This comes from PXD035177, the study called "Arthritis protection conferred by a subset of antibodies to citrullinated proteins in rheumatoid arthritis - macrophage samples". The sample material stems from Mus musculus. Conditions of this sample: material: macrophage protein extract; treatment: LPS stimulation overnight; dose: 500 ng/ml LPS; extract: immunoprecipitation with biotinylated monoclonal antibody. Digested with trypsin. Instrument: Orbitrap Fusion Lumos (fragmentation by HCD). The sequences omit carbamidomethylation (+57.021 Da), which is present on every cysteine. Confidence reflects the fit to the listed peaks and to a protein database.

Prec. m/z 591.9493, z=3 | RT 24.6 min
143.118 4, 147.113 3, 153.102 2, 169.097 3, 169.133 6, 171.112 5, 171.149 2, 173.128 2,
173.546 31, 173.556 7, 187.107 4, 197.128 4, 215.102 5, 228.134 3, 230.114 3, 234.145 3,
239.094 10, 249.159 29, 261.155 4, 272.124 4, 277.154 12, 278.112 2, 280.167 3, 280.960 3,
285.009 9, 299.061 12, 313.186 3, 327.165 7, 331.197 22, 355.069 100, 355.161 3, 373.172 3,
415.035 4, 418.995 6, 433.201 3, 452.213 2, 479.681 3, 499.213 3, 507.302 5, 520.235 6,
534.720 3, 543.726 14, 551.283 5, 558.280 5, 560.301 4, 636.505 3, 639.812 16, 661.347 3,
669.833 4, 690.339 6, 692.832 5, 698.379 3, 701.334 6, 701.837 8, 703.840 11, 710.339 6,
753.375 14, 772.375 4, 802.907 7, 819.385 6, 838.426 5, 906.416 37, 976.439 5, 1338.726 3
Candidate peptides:
1) VDGTPVTQGM(ox)E(-h2o)TTQPSK, 75%
Precursor neutral mass: 1772.826 Da
Fragment ions:
147.11,y1
234.15,y2
331.20,y3
560.30,y5
661.35,y6
772.38,y7
976.44,y9
701.33,y13(2+)
215.10,b2
272.12,b3
373.17,b4
313.19,y3-H2O
355.16,b4-H2O
452.21,b5-H2O
551.28,b6-H2O
187.11,a2
701.84,y13(2+)+i